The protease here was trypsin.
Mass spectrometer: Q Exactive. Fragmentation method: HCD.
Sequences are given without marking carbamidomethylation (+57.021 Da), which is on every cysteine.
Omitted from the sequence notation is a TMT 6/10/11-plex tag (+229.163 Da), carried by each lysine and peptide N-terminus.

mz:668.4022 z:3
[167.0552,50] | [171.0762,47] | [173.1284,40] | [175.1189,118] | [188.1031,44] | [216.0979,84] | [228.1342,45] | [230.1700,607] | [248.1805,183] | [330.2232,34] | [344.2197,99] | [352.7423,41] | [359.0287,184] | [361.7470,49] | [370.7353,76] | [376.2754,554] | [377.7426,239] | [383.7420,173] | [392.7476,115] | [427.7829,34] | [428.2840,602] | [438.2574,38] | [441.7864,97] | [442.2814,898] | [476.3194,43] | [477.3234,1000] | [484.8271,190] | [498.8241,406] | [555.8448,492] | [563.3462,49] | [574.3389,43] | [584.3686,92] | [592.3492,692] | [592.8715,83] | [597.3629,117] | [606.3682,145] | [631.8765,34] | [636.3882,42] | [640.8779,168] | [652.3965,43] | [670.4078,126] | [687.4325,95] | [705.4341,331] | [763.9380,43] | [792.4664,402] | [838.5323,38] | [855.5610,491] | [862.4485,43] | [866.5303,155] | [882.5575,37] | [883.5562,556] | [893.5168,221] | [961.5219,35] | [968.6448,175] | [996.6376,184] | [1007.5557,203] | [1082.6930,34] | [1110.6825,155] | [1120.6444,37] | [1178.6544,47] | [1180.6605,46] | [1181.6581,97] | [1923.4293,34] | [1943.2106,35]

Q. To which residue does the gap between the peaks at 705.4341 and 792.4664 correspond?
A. gap=87.0323; residue=serine (S); residue mass=87.0320

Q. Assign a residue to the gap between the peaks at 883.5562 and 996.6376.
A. gap=113.0814; residue=leucine or isoleucine (L/I); residue mass=113.0841

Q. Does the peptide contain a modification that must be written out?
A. Nope.

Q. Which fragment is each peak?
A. 477.32: y_2, 442.28: b_6^2, 592.35: y_3, 230.17: intact tag, 883.56: b_6, 376.28: y_1, 555.84: b_8^2, 855.56: a_6, 498.82: b_7^2, 792.47: y_5, 705.43: y_4, 893.52: y_6, 1007.56: y_7, 996.64: b_7, 968.64: a_7, 383.74: b_5-H2O^2, 640.88: b_10-H2O^2, 1110.68: b_8, 866.53: b_6-NH3, 606.37: b_9^2, 670.41: b_4-NH3, 597.36: b_9-H2O^2, 392.75: b_5^2, 344.22: b_4^2, 687.43: b_4, 216.10: internal NT, 228.13: internal IN, 188.10: internal NT-CO, 574.34: y_3-H2O, 763.94: b_12^2, 438.26: y_6-H2O^2, 1120.64: y_8, 1082.69: a_8

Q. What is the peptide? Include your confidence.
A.
- RLTSPVINTSLDTK (prob. 99%)

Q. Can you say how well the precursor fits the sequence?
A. The calculated m/z comes out at 668.4016, for an error of +1.0 ppm.

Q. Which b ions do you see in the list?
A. b4, b5, b6, b7, b8, b9 and b12.

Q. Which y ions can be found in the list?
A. y1, y2, y3, y4, y5, y6, y7 and y8.

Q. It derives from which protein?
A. Ankyrin repeat domain-containing protein 13A (ANKRD13A, Q8IZ07), residues 226 to 239.